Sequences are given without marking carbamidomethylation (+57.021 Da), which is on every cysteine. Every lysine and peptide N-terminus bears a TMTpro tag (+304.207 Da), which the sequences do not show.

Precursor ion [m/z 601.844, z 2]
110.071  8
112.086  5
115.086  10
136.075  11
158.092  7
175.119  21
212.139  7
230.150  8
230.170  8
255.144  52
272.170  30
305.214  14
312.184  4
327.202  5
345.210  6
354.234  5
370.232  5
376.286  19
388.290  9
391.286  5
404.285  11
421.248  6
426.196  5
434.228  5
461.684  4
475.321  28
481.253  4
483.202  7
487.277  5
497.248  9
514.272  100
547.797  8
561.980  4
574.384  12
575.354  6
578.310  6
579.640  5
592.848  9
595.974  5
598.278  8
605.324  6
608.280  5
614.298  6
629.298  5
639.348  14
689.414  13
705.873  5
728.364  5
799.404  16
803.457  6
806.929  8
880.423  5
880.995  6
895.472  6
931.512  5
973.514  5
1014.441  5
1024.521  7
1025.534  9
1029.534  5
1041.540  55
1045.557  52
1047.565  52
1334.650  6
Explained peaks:
  175.119 y1
  272.170 y2
  514.272 y4
  629.298 y5
  728.364 y6
  799.404 y7
  404.285 b1
  475.321 b2
  574.384 b3
  689.414 b4
  803.457 b5
  931.512 b6
  158.092 y1-17
  255.144 y2-17
  497.248 y4-17
  376.286 a1
  112.086 R-17 immonium
  305.214 cleaved tag
Possible identities: {"VAVDNQPR": 0.99}
Modifications: only the fixed ones
Theoretical neutral mass: 1201.6740 Da
Cleavages seen: 7 of 7
From protein: Interferon-induced GTP-binding protein Mx2 (MX2, P20592)
Residues: 232-239
Neutral mass: 1201.673 Da
Residues whose order the peaks leave open: none

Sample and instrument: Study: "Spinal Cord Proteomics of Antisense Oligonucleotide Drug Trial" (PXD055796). The sample was taken from Homo sapiens. Recorded for this sample: run type: fraction series; material: spinal cord tissue; extract: high-pH reversed-phase peptide fraction; fraction: 60. Protein digestion was performed with trypsin. Peptides were fragmented with HCD and the spectra were recorded on Orbitrap Astral.